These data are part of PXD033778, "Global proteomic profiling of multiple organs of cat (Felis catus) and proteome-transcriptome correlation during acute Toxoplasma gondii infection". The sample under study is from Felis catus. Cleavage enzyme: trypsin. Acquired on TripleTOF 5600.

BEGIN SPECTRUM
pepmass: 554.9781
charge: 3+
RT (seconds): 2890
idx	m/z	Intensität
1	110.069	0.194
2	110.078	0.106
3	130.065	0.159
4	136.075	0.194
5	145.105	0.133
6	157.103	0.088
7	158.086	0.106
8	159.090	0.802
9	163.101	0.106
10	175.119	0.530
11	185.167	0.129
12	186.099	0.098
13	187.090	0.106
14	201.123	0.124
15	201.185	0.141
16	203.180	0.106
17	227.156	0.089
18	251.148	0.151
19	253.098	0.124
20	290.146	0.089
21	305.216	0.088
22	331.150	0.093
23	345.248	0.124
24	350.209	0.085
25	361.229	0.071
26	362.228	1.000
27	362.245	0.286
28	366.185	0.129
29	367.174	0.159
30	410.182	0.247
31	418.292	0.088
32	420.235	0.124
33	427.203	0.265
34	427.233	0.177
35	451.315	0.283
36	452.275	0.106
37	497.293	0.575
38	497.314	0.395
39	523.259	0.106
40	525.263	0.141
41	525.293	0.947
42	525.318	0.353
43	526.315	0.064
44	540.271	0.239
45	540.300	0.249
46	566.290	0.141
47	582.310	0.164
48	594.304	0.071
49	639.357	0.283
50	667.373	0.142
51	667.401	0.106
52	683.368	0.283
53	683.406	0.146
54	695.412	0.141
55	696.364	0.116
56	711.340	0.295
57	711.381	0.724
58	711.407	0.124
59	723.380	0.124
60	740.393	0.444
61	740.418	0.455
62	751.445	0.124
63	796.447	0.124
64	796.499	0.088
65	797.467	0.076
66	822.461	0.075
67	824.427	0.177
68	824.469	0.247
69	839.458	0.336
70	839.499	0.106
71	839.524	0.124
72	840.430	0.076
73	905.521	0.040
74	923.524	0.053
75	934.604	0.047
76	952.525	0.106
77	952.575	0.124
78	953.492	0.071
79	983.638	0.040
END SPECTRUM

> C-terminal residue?
R, arginine.

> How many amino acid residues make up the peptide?
Residues: 11.

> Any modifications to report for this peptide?
Yes, it has an iTRAQ 8-plex tag on the N-terminus.

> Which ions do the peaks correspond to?
110.07 -> Imm-H, 136.08 -> Imm-Y, 159.09 -> Imm-W, 175.12 -> y1+, 201.12 -> int(VT), 251.15 -> int(LH), 290.15 -> y2+, 362.23 -> b1+, 410.18 -> y3-NH3+, 420.24 -> y7++, 427.20 -> y3+, 497.29 -> a2+, 523.26 -> y4-NH3+, 525.29 -> b2+, 540.30 -> y4+, 639.36 -> y5+, 711.38 -> b3+, 723.38 -> y6-NH3+, 740.39 -> y6+, 822.46 -> y7-NH3+, 824.47 -> b4+, 839.46 -> y7+, 905.52 -> b5-H2O+, 923.52 -> b5+, 952.58 -> y8+

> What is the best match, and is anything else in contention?
[+304.2054]-GYWLVTVLHDR - confident, 99%

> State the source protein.
PrdX deacylase domain-containing protein 1 (LOC101093429, A0ABI7VQW6), residues 59 to 69.

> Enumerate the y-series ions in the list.
y1, y2, y3, y4, y5, y6, y7 and y8.